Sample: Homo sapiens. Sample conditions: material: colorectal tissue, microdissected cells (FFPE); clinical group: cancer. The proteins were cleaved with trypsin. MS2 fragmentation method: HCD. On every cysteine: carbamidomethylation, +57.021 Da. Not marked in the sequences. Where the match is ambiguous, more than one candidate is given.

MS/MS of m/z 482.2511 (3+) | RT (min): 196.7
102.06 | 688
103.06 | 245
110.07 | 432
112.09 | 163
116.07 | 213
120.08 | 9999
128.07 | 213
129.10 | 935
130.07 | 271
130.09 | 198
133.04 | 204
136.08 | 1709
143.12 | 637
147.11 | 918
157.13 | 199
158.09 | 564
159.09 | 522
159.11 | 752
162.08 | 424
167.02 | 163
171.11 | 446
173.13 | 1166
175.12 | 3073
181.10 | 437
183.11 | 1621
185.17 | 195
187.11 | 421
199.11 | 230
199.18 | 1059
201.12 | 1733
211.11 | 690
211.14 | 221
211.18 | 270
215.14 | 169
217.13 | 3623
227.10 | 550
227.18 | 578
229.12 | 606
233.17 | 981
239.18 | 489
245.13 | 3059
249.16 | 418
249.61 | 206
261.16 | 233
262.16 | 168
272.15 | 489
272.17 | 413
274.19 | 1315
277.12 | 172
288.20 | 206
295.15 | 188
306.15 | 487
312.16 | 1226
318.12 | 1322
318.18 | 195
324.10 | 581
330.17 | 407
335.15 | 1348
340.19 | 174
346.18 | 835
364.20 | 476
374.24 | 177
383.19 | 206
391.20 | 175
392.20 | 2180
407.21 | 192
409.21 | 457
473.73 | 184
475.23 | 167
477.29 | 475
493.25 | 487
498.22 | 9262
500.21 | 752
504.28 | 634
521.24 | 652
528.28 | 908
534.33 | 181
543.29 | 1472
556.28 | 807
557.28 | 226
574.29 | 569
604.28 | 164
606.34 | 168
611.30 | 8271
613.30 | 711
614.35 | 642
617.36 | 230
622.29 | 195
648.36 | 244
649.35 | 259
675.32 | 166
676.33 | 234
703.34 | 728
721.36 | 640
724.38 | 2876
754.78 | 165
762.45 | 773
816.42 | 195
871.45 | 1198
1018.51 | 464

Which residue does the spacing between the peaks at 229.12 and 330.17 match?
The spacing of 101.05 matches threonine (T), whose residue mass is 101.05.

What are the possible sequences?
EVTPFFIIYCR (prob. 99%)

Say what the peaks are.
102.06	a1
112.09	imm R-NH3
120.08	imm F
133.04	imm C(cam)
136.08	imm Y
158.09	y1-NH3
171.11	internal-TP-CO
175.12	y1
181.10	internal-TP-H2O
199.11	internal-TP
199.18	internal-II-CO
201.12	a2
211.11	b2-H2O
217.13	internal-PF-CO
227.18	internal-II
229.12	b2
233.17	internal-FI-CO
245.13	internal-PF
249.61	y3^2
261.16	internal-FI
295.15	internal-FF
306.15	y4^2
312.16	b3-H2O
318.12	y2-NH3
324.10	internal-YC
330.17	b3
335.15	y2
346.18	internal-TPF
392.20	internal-PFF
409.21	b4-H2O
493.25	internal-TPFF
498.22	y3
556.28	b5-H2O
574.29	b5
611.30	y4
703.34	b6-H2O
721.36	b6
724.38	y5
871.45	y6
1018.51	y7

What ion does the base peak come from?
The ion observed at m/z 120.08 is imm F. It represents the immonium ion of phenylalanine.